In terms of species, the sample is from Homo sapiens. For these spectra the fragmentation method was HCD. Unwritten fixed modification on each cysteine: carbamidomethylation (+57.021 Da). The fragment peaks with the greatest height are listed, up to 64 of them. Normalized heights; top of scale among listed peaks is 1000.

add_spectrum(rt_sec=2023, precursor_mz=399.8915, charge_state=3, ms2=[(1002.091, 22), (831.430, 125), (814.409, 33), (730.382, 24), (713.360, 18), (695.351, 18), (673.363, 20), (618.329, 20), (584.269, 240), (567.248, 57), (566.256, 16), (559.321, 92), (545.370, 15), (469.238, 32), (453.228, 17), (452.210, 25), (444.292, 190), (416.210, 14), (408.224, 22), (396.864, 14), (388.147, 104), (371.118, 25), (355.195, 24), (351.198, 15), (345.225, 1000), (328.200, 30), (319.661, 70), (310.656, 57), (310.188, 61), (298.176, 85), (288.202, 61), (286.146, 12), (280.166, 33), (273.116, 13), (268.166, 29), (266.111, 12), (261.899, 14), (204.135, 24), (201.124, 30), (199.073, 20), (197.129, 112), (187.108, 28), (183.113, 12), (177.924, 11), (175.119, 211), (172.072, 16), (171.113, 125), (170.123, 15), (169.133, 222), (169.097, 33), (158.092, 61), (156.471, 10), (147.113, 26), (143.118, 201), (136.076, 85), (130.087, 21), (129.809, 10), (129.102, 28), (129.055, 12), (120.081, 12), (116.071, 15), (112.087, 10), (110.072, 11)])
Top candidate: VAPVTGNDVGIR [99%]
Mods: none
Calculated mass: 1196.6513 Da
Protein: Syntenin-1 (SDCBP, O00560)
Residues: 93-104
Order taken from the database: V1-A2
What each peak is: 112.087 = imm. R-NH3 | 143.118 = a2 | 158.092 = y1-NH3 | 169.097 = int. AP | 169.133 = int. PV-CO | 171.113 = b2 | 172.072 = int. GN | 175.119 = y1 | 183.113 = int. VT-H2O | 197.129 = int. PV | 201.124 = int. VT | 268.166 = b3 | 280.166 = y5²⁺ | 288.202 = y2 | 298.176 = int. PVT | 328.200 = y3-NH3 | 345.225 = y3 | 355.195 = int. PVTG | 388.147 = int. TGND | 444.292 = y4 | 469.238 = int. PVTGN | 559.321 = y5 | 584.269 = int. PVTGND | 673.363 = y6 | 713.360 = y7-NH3 | 730.382 = y7 | 814.409 = y8-NH3 | 831.430 = y8